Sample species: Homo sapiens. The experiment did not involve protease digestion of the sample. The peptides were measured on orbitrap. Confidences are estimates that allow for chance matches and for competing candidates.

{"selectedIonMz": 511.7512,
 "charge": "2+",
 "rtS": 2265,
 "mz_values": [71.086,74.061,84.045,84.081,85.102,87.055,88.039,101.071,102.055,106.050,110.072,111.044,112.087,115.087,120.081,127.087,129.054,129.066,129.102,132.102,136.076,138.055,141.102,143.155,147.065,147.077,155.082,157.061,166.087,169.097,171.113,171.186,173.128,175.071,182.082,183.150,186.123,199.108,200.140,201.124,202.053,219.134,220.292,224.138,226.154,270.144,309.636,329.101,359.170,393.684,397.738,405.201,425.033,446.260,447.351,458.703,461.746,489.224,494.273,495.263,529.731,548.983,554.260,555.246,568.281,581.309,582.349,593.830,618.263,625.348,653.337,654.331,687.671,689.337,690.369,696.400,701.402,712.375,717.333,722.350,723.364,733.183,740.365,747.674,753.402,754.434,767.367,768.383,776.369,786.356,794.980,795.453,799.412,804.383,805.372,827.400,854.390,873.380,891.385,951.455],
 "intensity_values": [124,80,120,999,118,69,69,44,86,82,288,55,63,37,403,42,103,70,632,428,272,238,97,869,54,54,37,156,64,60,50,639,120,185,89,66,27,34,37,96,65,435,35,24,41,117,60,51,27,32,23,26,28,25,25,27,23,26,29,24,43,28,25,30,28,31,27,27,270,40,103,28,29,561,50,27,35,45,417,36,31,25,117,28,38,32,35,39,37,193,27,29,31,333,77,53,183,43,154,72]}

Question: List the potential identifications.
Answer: AM[+15.9949]NREVSSL
Probability correct: 0.99

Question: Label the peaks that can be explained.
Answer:
84.045,immonium E-18
87.055,immonium N
102.055,immonium E
112.087,immonium R-17
132.102,y1
155.082,b2-64
201.124,y2-18
219.134,y2
309.636,b5(2+)
359.170,b6(2+)
393.684,b7-18(2+)
489.224,b4
618.263,b5
653.337,b6-64
689.337,a6
717.333,b6
740.365,b7-64
786.356,b7-18
827.400,b8-64
873.380,b8-18
951.455,y8

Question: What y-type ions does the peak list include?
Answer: y1, y2 and y8.

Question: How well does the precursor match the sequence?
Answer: Expected m/z 511.7504; deviation +1.6 ppm.

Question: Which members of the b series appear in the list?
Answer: b4, b5 and b6.

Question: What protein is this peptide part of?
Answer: Myosin-9 (MYH9, P35579), residues 1909 to 1917.